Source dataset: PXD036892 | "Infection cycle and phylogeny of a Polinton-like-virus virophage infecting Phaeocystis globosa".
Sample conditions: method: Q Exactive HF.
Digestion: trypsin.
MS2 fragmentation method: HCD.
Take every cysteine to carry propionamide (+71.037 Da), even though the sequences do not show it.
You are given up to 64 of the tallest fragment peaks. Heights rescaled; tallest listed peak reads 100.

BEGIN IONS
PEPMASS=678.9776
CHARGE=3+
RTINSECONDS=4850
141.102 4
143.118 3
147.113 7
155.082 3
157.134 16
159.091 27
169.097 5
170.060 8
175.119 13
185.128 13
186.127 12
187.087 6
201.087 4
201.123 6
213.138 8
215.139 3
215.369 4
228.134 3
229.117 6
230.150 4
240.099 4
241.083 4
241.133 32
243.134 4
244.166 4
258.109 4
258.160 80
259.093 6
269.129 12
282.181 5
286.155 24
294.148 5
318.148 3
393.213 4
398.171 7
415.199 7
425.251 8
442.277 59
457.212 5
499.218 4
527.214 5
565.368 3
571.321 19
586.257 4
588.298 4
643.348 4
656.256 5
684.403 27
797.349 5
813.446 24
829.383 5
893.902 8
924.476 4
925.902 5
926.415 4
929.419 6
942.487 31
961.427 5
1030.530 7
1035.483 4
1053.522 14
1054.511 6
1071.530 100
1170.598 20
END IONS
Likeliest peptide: LAEQAERYEEMVEYM[Oxidation]K
Confidence in the match: 0.90
Modifications: oxidation on M15 | Elemental formula: C87H135N21O31S2 | Calculated mass: 2033.9074 Da | Mass error: +1.7 ppm | Cleavages seen: 7 of 15 | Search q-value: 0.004 | Residues whose order the peaks leave open: E3-Q4, A5-V12
Marked peaks: a2 157.134 | b2 185.128 | y14-CH4SO^2 893.902 | y1 147.113 | y15-CH4SO^2 929.419 | y15^2 961.427 | y2 294.148 | y12^2 797.349 | y3 457.212 | y14^2 925.902 | y2-CH4SO 230.150 | y4 586.257 | y3-CH4SO 393.213